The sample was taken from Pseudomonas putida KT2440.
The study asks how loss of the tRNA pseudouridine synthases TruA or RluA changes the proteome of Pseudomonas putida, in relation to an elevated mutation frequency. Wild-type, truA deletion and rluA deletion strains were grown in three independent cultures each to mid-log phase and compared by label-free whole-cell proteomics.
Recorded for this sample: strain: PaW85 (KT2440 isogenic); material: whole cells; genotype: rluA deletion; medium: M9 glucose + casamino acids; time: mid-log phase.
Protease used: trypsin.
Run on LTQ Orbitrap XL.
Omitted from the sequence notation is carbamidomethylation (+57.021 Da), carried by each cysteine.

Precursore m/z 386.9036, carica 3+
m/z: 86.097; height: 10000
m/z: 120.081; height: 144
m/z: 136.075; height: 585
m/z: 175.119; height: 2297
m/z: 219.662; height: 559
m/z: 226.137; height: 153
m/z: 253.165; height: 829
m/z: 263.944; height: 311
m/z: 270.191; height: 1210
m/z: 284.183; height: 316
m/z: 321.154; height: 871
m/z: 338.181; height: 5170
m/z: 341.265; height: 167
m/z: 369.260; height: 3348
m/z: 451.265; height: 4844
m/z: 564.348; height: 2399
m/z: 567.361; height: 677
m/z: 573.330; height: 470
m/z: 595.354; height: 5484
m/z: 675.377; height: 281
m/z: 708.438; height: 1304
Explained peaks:
y_1 +R 175.119
y_2 +Y 338.181
y_3 +I 451.265
y_3^2 226.137
y_4 +L 564.348
b_2 +LR 270.191
b_3 +V 369.260
b_5 +PE 595.354
b_6 +L 708.438
y_2-17 321.154
y_5-18 675.377
b_2-17 253.165
a_3 341.265
a_5 567.361
immonium L/I 86.097
immonium Y 136.075
Putative peptide: LRVPELIYR, 60%; alternatively IRVPELLYR, 25%; alternatively LRVPELLYR, 10%
These differ only by I and L, which have the same mass.